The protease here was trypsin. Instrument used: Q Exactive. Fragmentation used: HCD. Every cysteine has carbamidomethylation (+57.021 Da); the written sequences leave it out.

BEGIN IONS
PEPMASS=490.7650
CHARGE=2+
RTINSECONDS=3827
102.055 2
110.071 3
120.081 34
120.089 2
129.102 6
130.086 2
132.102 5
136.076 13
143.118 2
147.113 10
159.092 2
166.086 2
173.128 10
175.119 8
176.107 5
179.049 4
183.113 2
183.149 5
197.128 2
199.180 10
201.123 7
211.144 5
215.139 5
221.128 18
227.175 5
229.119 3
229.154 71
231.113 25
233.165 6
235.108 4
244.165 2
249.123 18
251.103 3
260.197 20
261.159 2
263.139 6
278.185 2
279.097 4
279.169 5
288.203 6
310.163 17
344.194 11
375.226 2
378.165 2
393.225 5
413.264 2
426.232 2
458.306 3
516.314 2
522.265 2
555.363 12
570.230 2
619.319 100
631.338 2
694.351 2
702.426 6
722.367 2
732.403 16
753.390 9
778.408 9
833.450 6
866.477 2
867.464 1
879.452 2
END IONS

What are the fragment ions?
102.055 = imm. E, 120.081 = imm. F, 175.119 = y1+, 183.149 = internal-IP-CO, 197.128 = internal-TI-H2O, 211.144 = internal-IP, 215.139 = internal-TI, 221.128 = a2+, 231.113 = b2-H2O+, 249.123 = b2+, 310.163 = y5++, 344.194 = b3-H2O+, 393.225 = y3+, 522.265 = y4+, 619.319 = y5+, 732.403 = y6+, 833.450 = y7+

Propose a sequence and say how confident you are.
  FTIPEAFR - 99%

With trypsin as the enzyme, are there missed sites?
Count: 0.